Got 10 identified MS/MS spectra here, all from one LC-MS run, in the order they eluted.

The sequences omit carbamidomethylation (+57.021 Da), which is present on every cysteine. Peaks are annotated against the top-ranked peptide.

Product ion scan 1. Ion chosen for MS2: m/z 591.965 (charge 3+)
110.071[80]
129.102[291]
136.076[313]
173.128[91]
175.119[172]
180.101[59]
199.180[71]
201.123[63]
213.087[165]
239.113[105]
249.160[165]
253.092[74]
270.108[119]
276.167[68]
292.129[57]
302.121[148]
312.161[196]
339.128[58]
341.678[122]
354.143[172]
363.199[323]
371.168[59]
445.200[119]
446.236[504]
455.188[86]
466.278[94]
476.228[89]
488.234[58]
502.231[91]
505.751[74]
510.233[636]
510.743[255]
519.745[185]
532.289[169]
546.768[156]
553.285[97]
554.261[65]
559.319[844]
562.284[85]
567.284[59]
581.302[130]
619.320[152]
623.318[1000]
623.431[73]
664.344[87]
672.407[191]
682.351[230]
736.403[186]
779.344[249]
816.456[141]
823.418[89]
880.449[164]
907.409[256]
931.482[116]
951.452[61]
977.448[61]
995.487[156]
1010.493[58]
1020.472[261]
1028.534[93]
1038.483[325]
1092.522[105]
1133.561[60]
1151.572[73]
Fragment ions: {"175.119": "y1 +R", "276.167": "y2 +T", "363.199": "y3 +S", "510.233": "y4 +M[Oxidation]", "623.318": "y5 +L", "312.161": "y5^2", "736.403": "y6 +I", "880.449": "y8 +GS", "995.487": "y9 +D", "1092.522": "y10 +P", "546.768": "y10^2", "466.278": "b4", "581.302": "b5 +D", "682.351": "b6 +T", "341.678": "b6^2", "951.452": "b9 +PDG", "476.228": "b9^2", "1038.483": "b10 +S", "519.745": "b10^2", "1151.572": "b11 +I", "446.236": "y4-CH4SO", "559.319": "y5-CH4SO", "672.407": "y6-CH4SO", "816.456": "y8-CH4SO", "931.482": "y9-CH4SO", "1028.534": "y10-CH4SO", "664.344": "b6-H2O", "1020.472": "b10-H2O", "510.743": "b10-H2O^2", "1133.561": "b11-H2O", "567.284": "b11-H2O^2", "1010.493": "a10", "173.128": "int. VT-CO", "201.123": "int. VT", "213.087": "int. PD", "239.113": "int. TH", "253.092": "int. HD", "270.108": "int. PDG", "354.143": "int. THD", "455.188": "int. THDT", "110.071": "immonium H"}
Hits:
  KVTHDTPDGSILM[Oxidation]STR (99%)
Bond coverage: 12 of 15 | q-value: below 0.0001 | Organism: Mus musculus | Residues whose order the peaks leave open: K1-H4

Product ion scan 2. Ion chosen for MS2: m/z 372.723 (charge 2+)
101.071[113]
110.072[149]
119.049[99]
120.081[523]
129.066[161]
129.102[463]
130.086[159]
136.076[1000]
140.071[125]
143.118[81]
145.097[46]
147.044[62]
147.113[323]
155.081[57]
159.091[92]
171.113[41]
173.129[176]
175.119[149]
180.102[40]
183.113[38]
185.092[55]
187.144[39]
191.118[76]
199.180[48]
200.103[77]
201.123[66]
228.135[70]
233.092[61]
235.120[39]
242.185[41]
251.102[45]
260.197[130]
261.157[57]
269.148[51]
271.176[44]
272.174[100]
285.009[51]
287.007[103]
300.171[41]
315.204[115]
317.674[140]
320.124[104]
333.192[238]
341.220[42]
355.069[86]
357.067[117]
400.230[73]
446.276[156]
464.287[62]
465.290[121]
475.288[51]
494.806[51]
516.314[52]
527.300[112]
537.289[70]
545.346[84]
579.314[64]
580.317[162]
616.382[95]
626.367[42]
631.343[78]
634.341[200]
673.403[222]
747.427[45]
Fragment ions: {"147.113": "y1 +K", "333.192": "y2 +W", "446.276": "y3 +L", "545.346": "y4 +V", "616.382": "y5 +A", "673.403": "y6 +G", "129.066": "b2 +AG", "200.103": "b3 +A", "129.102": "y1-H2O", "130.086": "y1-NH3", "101.071": "a2", "228.135": "int. GAV", "341.220": "int. GAVL", "159.091": "immonium W"}
Hits:
  AGAVLWK (99%)
Bond coverage: 6 of 6 | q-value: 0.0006 | Organism: Mus musculus | Residues whose order the peaks leave open: none

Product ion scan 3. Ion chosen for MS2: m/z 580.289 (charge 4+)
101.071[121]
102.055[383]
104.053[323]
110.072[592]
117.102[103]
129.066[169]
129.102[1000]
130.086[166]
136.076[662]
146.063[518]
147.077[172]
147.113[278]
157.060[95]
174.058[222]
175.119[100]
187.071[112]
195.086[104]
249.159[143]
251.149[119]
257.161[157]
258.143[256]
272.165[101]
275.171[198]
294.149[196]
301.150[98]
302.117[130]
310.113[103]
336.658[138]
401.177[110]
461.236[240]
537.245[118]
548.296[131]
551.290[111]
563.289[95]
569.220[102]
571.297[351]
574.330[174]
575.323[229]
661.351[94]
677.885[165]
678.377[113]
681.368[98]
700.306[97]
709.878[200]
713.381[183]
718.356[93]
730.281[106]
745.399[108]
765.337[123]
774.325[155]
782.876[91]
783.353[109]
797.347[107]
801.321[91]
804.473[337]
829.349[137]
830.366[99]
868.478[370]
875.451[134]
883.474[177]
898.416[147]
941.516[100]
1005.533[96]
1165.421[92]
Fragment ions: {"147.113": "y1 +K", "294.149": "y2 +M[Oxidation]", "868.478": "y7", "1005.533": "y8 +H", "681.368": "y12^2", "709.878": "y13^2 +G", "745.399": "y14^2 +A", "537.245": "b5", "700.306": "b6 +Y", "829.349": "b7 +E", "129.102": "y1-H2O", "130.086": "y1-NH3", "804.473": "y7-CH4SO", "551.290": "y9-NH3^2", "677.885": "y13-CH4SO^2", "257.161": "a3", "301.150": "int. GGSV", "310.113": "int. GHD", "101.071": "immonium Q", "102.055": "immonium E", "104.053": "immonium M", "110.072": "immonium H", "136.076": "immonium Y"}
Hits:
  VQGHDYEAGGSVIHPLNLHM[Oxidation]K (90%)
Bond coverage: 9 of 20 | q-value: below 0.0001 | Organism: Mus musculus | Residues whose order the peaks leave open: V1-D5, G10-I13, P15-H19

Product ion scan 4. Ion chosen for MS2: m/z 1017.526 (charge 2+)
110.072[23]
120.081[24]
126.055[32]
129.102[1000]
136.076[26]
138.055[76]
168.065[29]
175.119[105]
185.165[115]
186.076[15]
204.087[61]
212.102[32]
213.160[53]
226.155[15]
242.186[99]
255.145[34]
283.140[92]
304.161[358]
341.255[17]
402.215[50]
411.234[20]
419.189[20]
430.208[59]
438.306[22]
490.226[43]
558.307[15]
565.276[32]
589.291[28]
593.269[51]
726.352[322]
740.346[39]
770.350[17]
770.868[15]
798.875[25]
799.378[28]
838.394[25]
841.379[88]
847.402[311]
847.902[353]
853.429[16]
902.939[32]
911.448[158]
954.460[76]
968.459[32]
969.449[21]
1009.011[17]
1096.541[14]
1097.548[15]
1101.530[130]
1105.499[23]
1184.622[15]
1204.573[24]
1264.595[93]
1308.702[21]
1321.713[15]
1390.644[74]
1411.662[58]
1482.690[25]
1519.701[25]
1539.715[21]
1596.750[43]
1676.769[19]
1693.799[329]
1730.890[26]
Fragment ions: {"175.119": "y1 +R", "304.161": "y2 +E", "419.189": "y3 +D", "490.226": "y4 +A", "589.291": "y5 +V", "726.352": "y6 +H", "841.379": "y7 +D", "954.460": "y8 +I", "1101.530": "y9 +F", "1264.595": "y10 +Y", "1411.662": "y11 +F", "1482.690": "y12 +A", "1539.715": "y13 +G", "1596.750": "y14 +G", "798.875": "y14^2", "1693.799": "y15 +P", "847.402": "y15^2", "911.448": "y16^2 +K", "213.160": "b2 +VL", "341.255": "b3 +K", "438.306": "b4 +P", "1308.702": "b12", "1730.890": "b16", "1676.769": "y15-NH3", "838.394": "y15-H2O^2", "902.939": "y16-NH3^2", "185.165": "a2", "1009.011": "parent-NH3^2", "212.102": "int. PGG", "226.155": "int. KP", "242.186": "int. LK", "283.140": "int. PGGA", "430.208": "int. PGGAF", "593.269": "int. PGGAFY", "110.072": "immonium H", "120.081": "immonium F", "136.076": "immonium Y", "799.378": "y14^2+i", "847.902": "y15^2+i"}
Hits:
  VLKPGGAFYFIDHVADER (99%)
Bond coverage: 16 of 17 | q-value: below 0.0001 | Organism: Mus musculus | Residues whose order the peaks leave open: V1-L2

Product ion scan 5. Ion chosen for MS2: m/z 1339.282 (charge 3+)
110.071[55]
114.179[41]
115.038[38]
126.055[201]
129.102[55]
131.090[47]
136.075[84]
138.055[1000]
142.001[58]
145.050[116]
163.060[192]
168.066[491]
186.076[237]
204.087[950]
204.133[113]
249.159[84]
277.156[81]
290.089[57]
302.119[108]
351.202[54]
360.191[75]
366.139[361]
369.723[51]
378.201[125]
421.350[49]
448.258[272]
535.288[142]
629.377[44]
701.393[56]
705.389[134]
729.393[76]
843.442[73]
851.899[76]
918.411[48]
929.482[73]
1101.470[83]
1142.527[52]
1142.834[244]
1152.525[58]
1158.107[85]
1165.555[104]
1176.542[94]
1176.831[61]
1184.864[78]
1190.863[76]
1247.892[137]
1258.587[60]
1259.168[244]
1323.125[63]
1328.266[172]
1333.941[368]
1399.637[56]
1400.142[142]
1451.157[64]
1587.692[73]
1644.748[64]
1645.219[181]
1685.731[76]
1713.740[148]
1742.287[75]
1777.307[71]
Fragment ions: {"204.133": "y2 +GK", "351.202": "y3 +F", "448.258": "y4 +P", "535.288": "y5 +S", "705.389": "y7 +GL", "929.482": "y9 +SH", "1258.587": "y12 +EAE", "1399.637": "y25^2", "277.156": "b2 +YL", "378.201": "b3 +T", "729.393": "b6 +LTH", "843.442": "b7 +N", "1587.692": "b27^2", "129.102": "y1-H2O", "360.191": "b3-H2O", "249.159": "a2", "701.393": "a6", "110.071": "immonium H", "136.075": "immonium Y", "1400.142": "y25^2+i"}
Hits:
  YLTLTHNCNTPWADNWLVDRGDDEAESHGLSPFGK (90%)
Bond coverage: 13 of 34 | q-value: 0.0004 | Organism: Mus musculus | Residues whose order the peaks leave open: Y1-L2, L4-H6, C8-T10, P11-D23, E24-E26, G29-L30, G34-K35

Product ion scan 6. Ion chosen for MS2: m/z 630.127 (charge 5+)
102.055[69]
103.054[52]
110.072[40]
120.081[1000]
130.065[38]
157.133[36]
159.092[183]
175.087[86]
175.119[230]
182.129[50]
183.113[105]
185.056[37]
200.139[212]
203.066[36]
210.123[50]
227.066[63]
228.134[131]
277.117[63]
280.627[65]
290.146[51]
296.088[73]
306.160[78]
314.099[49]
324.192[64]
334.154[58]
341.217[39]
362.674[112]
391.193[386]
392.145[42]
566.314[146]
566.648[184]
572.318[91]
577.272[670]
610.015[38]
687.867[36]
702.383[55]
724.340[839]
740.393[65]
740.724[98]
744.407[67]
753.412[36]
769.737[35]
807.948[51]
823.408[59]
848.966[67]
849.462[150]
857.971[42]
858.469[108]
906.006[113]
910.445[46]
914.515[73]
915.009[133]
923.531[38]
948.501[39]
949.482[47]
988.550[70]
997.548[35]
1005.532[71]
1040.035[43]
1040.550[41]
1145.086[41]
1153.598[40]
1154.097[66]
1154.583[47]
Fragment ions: {"175.119": "y1 +R", "290.146": "y2 +D", "391.193": "y3 +T", "577.272": "y4 +W", "724.340": "y5 +F", "362.674": "y5^2", "823.408": "y6 +V", "910.445": "y7 +S", "228.134": "b2 +QV", "341.217": "b3 +I", "280.627": "y4-NH3^2", "210.123": "b2-H2O", "324.192": "b3-NH3", "807.948": "b15-NH3^2", "857.971": "b16-H2O^2", "858.469": "b16-NH3^2", "914.515": "b17-H2O^2", "915.009": "b17-NH3^2", "1153.598": "b21-H2O^2", "1154.097": "b21-NH3^2", "200.139": "a2", "185.056": "int. SD-H2O", "203.066": "int. SD", "277.117": "int. FE", "306.160": "int. FW-CO", "334.154": "int. FW", "392.145": "int. FED", "102.055": "immonium E", "110.072": "immonium H", "120.081": "immonium F", "159.092": "immonium W"}
Hits:
  QVIASDLVLHHPHALTLFEDSVFWTDR (90%)
Bond coverage: 9 of 26 | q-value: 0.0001 | Organism: Mus musculus | Residues whose order the peaks leave open: Q1-V2, A4-D20

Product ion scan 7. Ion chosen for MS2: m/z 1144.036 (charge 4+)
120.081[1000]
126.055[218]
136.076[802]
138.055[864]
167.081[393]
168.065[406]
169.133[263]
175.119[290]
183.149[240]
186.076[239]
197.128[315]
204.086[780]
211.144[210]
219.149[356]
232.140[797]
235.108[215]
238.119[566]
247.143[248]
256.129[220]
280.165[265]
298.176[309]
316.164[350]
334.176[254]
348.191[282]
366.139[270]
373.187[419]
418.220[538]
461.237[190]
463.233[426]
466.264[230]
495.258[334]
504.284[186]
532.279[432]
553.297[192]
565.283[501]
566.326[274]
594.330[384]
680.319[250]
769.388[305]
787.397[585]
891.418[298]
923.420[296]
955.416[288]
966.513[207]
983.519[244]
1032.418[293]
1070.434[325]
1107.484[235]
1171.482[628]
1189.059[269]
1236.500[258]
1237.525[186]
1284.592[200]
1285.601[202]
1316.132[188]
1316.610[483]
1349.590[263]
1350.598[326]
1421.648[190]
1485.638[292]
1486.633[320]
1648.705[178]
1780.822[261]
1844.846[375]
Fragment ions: {"175.119": "y1 +R", "232.140": "y2 +G", "418.220": "y3 +W", "565.283": "y4 +F", "680.319": "y5 +D", "955.416": "y7 +QM[Oxidation]", "1070.434": "y8 +D", "1171.482": "y9 +T", "1485.638": "y13", "1648.705": "y14 +Y", "1844.846": "y16 +PV", "1316.132": "y24^2", "247.143": "b2 +FV", "334.176": "b3 +S", "594.330": "b5 +FL", "966.513": "b8 +PFQ", "1107.484": "y9-CH4SO", "1421.648": "y13-CH4SO", "1780.822": "y16-CH4SO", "316.164": "b3-H2O", "463.233": "b4-H2O", "219.149": "a2", "238.119": "int. PSA-H2O", "256.129": "int. PSA", "280.165": "int. LPS-H2O", "298.176": "int. LPS", "348.191": "int. SFL", "373.187": "int. PFQ", "461.237": "int. PLSY", "466.264": "int. PSAPL", "532.279": "int. PLSYA", "553.297": "int. PSAPLS", "120.081": "immonium F", "136.076": "immonium Y", "1486.633": "y13+i"}
Hits:
  FVSFLPFQFSYM[Oxidation]DFGLPSAPLSYAPVYGSGLTDQM[Oxidation]DFWGR (90%)
Bond coverage: 16 of 39 | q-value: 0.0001 | Residues whose order the peaks leave open: F1-V2, F4-L5, P6-Q8, F9-L16, P17-A24, P25-V26, G28-L31, Q34-M35

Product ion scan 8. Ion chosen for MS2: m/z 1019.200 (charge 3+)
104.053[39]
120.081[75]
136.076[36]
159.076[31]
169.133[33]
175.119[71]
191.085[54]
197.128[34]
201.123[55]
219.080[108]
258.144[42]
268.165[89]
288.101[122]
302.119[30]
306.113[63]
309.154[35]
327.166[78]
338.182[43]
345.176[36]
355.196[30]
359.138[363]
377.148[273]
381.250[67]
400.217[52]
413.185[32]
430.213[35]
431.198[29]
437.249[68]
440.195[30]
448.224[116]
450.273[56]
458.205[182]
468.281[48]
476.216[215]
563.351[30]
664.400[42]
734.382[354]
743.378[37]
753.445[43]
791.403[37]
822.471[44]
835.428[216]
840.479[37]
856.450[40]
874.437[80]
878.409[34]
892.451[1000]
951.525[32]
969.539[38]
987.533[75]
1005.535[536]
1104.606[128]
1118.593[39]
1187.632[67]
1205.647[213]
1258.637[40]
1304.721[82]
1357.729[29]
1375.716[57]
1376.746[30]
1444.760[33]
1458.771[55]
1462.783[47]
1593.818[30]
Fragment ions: {"175.119": "y1 +R", "338.182": "y2 +Y", "437.249": "y3 +V", "734.382": "y6 +PAE", "835.428": "y7 +T", "892.451": "y8 +G", "1005.535": "y9 +L", "1104.606": "y10 +V", "1205.647": "y11 +T", "1304.721": "y12 +V", "219.080": "b2 +SM", "306.113": "b3 +S", "377.148": "b4 +A", "476.216": "b5 +V", "743.378": "b8 +PVA", "856.450": "b9 +L", "1593.818": "b16", "874.437": "y8-H2O", "987.533": "y9-H2O", "1187.632": "y11-H2O", "1357.729": "y13-H2O", "288.101": "b3-H2O", "359.138": "b4-H2O", "458.205": "b5-H2O", "1444.760": "b15-H2O", "191.085": "a2", "448.224": "a5", "159.076": "int. SA", "169.133": "int. VP-CO", "197.128": "int. VP", "201.123": "int. LS", "258.144": "int. SAV", "268.165": "int. AVP", "327.166": "int. GTPA", "355.196": "int. SAVP", "381.250": "int. PVAL", "468.281": "int. PVALS", "104.053": "immonium M", "120.081": "immonium F", "136.076": "immonium Y"}
Hits:
  SMSAVPVALSLTASFMSAVTVLGTPAEVYR (98%)
Bond coverage: 17 of 29 | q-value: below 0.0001 | Organism: Mus musculus | Residues whose order the peaks leave open: S1-M2, P6-A8, S10-M16, S17-A18, P25-E27

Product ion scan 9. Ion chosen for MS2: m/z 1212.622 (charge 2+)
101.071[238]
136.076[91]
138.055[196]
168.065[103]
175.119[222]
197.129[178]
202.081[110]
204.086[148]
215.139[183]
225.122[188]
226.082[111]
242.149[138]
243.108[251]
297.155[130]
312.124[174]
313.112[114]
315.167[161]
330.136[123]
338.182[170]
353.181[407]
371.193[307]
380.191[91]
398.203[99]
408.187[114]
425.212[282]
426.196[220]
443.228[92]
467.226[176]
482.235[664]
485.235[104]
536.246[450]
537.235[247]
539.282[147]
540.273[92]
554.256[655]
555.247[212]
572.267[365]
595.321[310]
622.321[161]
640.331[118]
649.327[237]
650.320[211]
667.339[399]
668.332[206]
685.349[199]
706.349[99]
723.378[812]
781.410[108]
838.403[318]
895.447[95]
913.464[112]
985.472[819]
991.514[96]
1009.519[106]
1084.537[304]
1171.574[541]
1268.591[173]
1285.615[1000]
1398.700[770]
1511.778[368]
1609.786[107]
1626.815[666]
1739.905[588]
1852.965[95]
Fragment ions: {"175.119": "y1 +R", "338.182": "y2 +Y", "425.212": "y3 +S", "482.235": "y4 +G", "595.321": "y5 +L", "723.378": "y6 +Q", "838.403": "y7 +D", "985.472": "y8 +F", "1084.537": "y9 +V", "1171.574": "y10 +S", "1285.615": "y11 +N", "1398.700": "y12 +L", "1511.778": "y13 +L", "1626.815": "y14 +D", "1739.905": "y15 +I", "1852.965": "y16 +I", "371.193": "b3 +ELQ", "485.235": "b4 +N", "572.267": "b5 +S", "685.349": "b6 +I", "913.464": "b8 +ID", "408.187": "y3-NH3", "706.349": "y6-NH3", "1268.591": "y11-NH3", "1609.786": "y14-NH3", "225.122": "b2-H2O", "353.181": "b3-H2O", "467.226": "b4-H2O", "554.256": "b5-H2O", "555.247": "b5-NH3", "667.339": "b6-H2O", "668.332": "b6-NH3", "781.410": "b7-NH3", "895.447": "b8-H2O", "1009.519": "b9-NH3", "215.139": "a2", "202.081": "int. NS", "242.149": "int. LQ", "243.108": "int. QN", "297.155": "int. NSI-H2O", "315.167": "int. NSI", "443.228": "int. LQNS", "101.071": "immonium Q", "136.076": "immonium Y"}
Hits:
  ELQNSIIDLLNSVFDQLGSYR (99%)
Bond coverage: 18 of 20 | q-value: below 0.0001 | Organism: Mus musculus | Residues whose order the peaks leave open: E1-Q3

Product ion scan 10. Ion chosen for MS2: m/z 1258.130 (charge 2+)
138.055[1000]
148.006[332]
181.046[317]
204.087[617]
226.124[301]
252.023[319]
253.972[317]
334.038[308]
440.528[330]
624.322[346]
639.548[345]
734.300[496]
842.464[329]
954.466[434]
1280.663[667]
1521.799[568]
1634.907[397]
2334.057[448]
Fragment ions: {"954.466": "y7", "1280.663": "y10 +LNV", "1521.799": "y12 +QL", "1634.907": "y13 +I", "734.300": "b6"}
Hits:
  DDLENFFIQLLNVWTYELSR (90%)
Bond coverage: 5 of 19 | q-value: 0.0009 | Organism: Mus musculus | Residues whose order the peaks leave open: D1-F6, Q9-L10, L11-V13, W14-R20

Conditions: Sample from Mus musculus. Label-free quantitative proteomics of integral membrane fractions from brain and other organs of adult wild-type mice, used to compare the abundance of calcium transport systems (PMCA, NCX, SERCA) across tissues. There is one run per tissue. Experimental condition: genotype: wild type; material: kidney; extract: integral membrane fraction (carbonate-extracted); time: adult. Digestion was done with trypsin.